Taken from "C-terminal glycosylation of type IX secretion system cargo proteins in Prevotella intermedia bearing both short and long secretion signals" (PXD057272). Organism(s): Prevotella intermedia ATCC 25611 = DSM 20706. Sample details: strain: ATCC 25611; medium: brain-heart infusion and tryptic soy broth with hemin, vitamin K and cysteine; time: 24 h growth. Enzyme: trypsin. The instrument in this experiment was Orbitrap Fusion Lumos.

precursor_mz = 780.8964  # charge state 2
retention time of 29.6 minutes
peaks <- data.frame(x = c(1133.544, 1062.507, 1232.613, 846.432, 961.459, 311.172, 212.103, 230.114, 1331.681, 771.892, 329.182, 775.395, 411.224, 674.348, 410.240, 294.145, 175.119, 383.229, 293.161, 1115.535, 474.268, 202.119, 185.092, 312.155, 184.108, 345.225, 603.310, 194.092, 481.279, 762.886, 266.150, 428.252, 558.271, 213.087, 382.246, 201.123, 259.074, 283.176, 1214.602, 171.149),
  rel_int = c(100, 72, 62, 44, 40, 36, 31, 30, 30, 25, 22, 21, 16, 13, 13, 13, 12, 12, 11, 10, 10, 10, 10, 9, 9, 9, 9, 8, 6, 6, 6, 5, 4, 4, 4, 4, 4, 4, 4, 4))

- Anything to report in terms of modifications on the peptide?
  Negative.

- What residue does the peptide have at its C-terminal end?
  R, arginine.

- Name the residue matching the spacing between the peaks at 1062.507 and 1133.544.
  Gap: 71.037 | Match: alanine (A) | Residue mass: 71.037

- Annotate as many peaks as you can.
  y1 at 175.119, y3 at 345.225, y4 at 474.268, y5 at 603.310, y6 at 674.348, y7 at 775.395, y8 at 846.432, y9 at 961.459, y10 at 1062.507, y11 at 1133.544, y12 at 1232.613, y13 at 1331.681, b2 at 230.114, b3 at 329.182, b4 at 428.252, y11-H2O at 1115.535, y11-H2O 2+ at 558.271, y12-H2O at 1214.602, b2-H2O at 212.103, b2-NH3 at 213.087, b3-H2O at 311.172, b3-NH3 at 312.155, b4-H2O at 410.240, b4-NH3 at 411.224, b5-H2O at 481.279, a2 at 202.119, prec-H2O 2+ at 771.892, int TV at 201.123

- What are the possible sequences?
  QTVVATDATAEEVAR [almost certain, 99%]

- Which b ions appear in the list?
  b2, b3 and b4.

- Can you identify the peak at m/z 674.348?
  That's y6 at m/z 674.348, in other words the last 6 residues (AEEVAR), charge 1+.

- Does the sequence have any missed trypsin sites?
  None were missed.

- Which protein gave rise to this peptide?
  Gliding motility protein GldL (gldL, A0A1P8JJC8), residues 111 to 125; number of other genes with the same peptide: 2.